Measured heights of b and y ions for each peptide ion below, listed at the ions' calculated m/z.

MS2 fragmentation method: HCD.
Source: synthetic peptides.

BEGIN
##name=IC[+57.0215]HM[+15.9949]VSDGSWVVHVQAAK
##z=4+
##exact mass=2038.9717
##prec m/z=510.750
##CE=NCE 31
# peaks
(147.113,38) y_1
(206.094,3) b_3^2
(218.150,14) y_2
(274.122,15) b_2
(279.612,31) b_4^2
(289.187,14) y_3
(327.190,37) y_6^2
(329.146,5) b_5^2
(372.662,16) b_6^2
(376.724,26) y_7^2
(411.181,40) b_3
(417.246,27) y_4
(426.259,28) y_8^2
(516.314,50) y_5
(519.298,36) y_9^2
(558.216,27) b_4
(562.814,10) y_10^2
(589.626,5) y_16^3
(591.325,39) y_11^2
(595.242,5) b_10^2
(642.970,35) y_17^3
(648.838,39) y_12^2
(653.373,100) y_6
(657.285,15) b_5
(692.354,35) y_13^2
(741.889,9) y_14^2
(744.317,4) b_6
(752.441,94) y_7
(812.374,3) b_14^2
(815.406,8) y_15^2
(851.510,40) y_8
(916.365,4) b_8
(1003.397,9) b_9
(1037.589,8) y_9
END

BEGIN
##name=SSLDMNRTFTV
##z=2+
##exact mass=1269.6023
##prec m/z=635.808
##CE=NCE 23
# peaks
(118.086,16) y_1
(175.071,22) b_2
(219.134,89) y_2
(403.182,26) b_4
(548.776,24) y_9^2
(577.269,53) b_10^2
(623.351,17) y_5
(737.394,44) y_6
(804.367,21) b_7
(868.435,42) y_7
(905.415,41) b_8
(983.461,65) y_8
(1052.483,100) b_9
(1096.546,21) y_9
(1153.531,20) b_10
END

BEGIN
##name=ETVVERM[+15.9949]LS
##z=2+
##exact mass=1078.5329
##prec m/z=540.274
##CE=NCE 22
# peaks
(106.050,21) y_1
(219.134,13) y_2
(231.098,28) b_2
(330.166,17) b_3
(366.169,6) y_3
(375.694,23) y_6^2
(425.229,22) y_7^2
(429.234,11) b_4
(431.210,22) b_7^2
(475.752,4) y_8^2
(487.752,34) b_8^2
(522.270,70) y_4
(651.313,100) y_5
(714.378,3) b_6
(750.381,94) y_6
(849.450,47) y_7
(861.413,18) b_7
END

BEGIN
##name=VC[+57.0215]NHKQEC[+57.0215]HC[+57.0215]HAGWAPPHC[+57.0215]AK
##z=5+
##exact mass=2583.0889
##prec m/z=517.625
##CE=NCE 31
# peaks
(147.113,10) y_1
(218.150,4) y_2
(258.123,3) y_4^2
(260.106,5) b_2
(306.650,10) y_5^2
(355.176,100) y_6^2
(378.181,33) y_3
(390.695,4) y_7^2
(512.245,4) y_9^2
(515.240,40) y_4
(540.219,23) b_13^3
(563.571,3) y_14^3
(597.251,9) b_9^2
(602.245,14) b_14^3
(612.292,98) y_5
(625.924,32) b_15^3
(677.266,5) b_10^2
(709.345,100) y_6
(745.795,5) b_11^2
(780.382,14) y_7
(809.825,21) b_13^2
(902.864,4) b_14^2
END

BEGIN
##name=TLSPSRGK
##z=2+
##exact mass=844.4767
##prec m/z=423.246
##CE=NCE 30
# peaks
(147.113,6) y_1
(215.139,31) b_2
(224.137,1) y_4^2
(272.664,15) y_5^2
(302.171,6) b_3
(316.180,22) y_6^2
(350.193,3) b_7^2
(372.722,1) y_7^2
(447.267,5) y_4
(544.320,46) y_5
(631.352,100) y_6
(744.436,3) y_7
END

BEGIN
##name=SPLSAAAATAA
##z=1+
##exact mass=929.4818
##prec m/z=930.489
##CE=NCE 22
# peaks
(298.176,4) b_3
(385.208,2) b_4
(456.245,10) b_5
(475.251,4) y_6
(527.282,34) b_6
(546.288,3) y_7
(598.320,58) b_7
(633.320,6) y_8
(669.357,100) b_8
(770.404,83) b_9
(841.441,80) b_10
END

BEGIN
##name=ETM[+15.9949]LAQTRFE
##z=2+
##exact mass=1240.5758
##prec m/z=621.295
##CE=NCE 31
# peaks
(148.060,5) y_1
(231.098,5) b_2
(295.129,11) y_2
(340.672,1) y_5^2
(376.190,1) y_6^2
(378.133,19) b_3
(432.732,1) y_7^2
(451.230,17) y_3
(491.217,5) b_4
(506.250,8) y_8^2
(547.769,1) b_9^2
(552.278,44) y_4
(556.774,4) y_9^2
(562.254,3) b_5
(680.336,75) y_5
(690.313,1) b_6
(751.373,100) y_6
(791.360,1) b_7
(864.457,46) y_7
(1011.493,8) y_8
(1094.530,1) b_9
(1112.541,1) y_9
END

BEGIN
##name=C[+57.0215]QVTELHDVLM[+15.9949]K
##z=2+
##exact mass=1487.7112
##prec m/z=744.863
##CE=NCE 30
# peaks
(147.113,11) y_1
(289.096,100) b_2
(294.148,21) y_2
(388.165,39) b_3
(407.232,14) y_3
(489.213,8) b_4
(492.216,8) b_8^2
(506.301,11) y_4
(541.750,6) b_9^2
(551.284,3) y_9^2
(598.292,2) b_10^2
(600.818,5) y_10^2
(618.255,5) b_5
(621.328,12) y_5
(664.848,2) y_11^2
(731.339,2) b_6
(758.387,21) y_6
(868.398,4) b_7
(871.471,14) y_7
(983.425,10) b_8
(1000.513,8) y_8
(1082.494,10) b_9
(1101.561,32) y_9
(1195.578,10) b_10
(1200.629,21) y_10
END